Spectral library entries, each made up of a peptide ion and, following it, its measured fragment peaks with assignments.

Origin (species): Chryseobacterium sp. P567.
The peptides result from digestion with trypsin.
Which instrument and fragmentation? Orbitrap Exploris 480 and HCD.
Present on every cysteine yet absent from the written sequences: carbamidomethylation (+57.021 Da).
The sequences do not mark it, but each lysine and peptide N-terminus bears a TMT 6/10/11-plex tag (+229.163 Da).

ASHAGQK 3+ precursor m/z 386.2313
110.071	67	immonium H
111.055	6	?
141.066	7	?
141.102	5	?
169.097	6	?
173.128	19	?
186.124	5	?
195.088	5	?
202.078	24	?
230.170	46	tag ion
240.150	11	?
244.157	6	y2-17(2+)
249.155	100	?
254.147	5	b3-18(2+)
257.171	19	?
263.153	53	b3(2+)
285.682	6	?
286.183	7	?
298.671	8	b4(2+)
301.207	12	b1
327.182	8	b5(2+)
358.230	5	?
360.244	7	a2
370.228	5	b2-18
376.276	78	y1
388.239	42	b2
429.267	5	?
475.344	6	?
487.307	8	y2-17
497.303	11	a3
500.284	4	?
504.334	13	y2
513.335	16	?
525.298	21	b3
528.334	5	?
544.329	8	y3-17
561.355	45	y3
570.354	5	?
571.359	8	?
632.393	18	y4
How sure: 0.99

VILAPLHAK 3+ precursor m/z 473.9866
110.071	97	immonium H
120.081	9	?
181.108	3	internal HA-28
183.149	5	?
202.077	5	?
209.103	7	internal HA
230.170	17	tag ion
292.689	50	y3(2+)
301.243	6	a1
313.725	2	?
329.238	15	b1
343.254	3	?
349.231	2	y4(2+)
376.275	35	y1
397.757	6	y5(2+)
414.328	3	a2
442.322	32	b2
446.310	3	?
447.312	87	y2
487.322	2	b7(2+)
488.254	2	?
527.411	4	a3
554.403	2	?
555.406	50	b3
556.363	2	?
584.371	38	y3
598.448	4	a4
601.339	4	?
603.371	2	?
625.440	3	?
626.443	100	b4
631.913	3	?
670.407	4	?
697.455	9	y4
723.496	7	b5
732.380	3	?
794.507	7	y5
808.584	6	a6
815.416	3	?
836.578	24	b6
How sure: 0.99

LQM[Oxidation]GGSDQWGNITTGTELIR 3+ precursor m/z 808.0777
110.071	7	?
159.092	59	immonium W
175.119	17	y1
202.077	12	?
230.170	26	tag ion
244.093	5	internal DQ
315.259	7	a1
331.218	9	?
338.188	6	?
343.254	13	b1
358.152	5	internal WGN
366.700	5	?
376.276	10	?
471.313	16	b2
494.281	11	?
565.318	14	?
618.348	11	b3
624.799	6	?
653.307	6	?
666.366	13	?
674.440	6	?
675.369	5	b4
688.398	20	y6
694.361	100	?
701.355	8	?
732.391	9	b5
737.402	20	?
765.397	89	?
789.447	27	y7
819.422	9	b6
870.450	14	b7-64
890.493	60	y8
934.449	20	b7
998.510	13	b8-64
1003.579	12	y9
1062.508	31	b8
1117.620	10	y10
1127.652	5	?
1157.615	9	y11-17
1174.642	23	y11
How sure: 0.99